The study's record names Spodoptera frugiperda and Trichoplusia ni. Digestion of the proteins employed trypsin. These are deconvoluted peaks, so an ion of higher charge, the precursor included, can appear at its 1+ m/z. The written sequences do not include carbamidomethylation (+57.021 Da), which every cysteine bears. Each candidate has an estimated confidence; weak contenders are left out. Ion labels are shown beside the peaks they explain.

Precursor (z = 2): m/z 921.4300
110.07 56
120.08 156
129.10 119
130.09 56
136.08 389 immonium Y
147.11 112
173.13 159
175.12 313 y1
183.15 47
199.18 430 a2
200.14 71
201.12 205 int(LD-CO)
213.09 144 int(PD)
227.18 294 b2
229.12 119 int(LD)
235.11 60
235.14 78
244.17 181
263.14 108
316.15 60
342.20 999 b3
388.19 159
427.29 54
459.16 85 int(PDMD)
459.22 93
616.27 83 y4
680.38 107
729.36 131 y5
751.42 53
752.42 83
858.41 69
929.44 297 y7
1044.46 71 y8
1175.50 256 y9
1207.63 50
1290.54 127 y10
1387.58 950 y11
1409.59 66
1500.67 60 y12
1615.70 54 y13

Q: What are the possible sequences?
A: LLDLPDMDAELYYDR
How sure: 90%

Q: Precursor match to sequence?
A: Expected m/z 921.4349; deviation -5.4 ppm.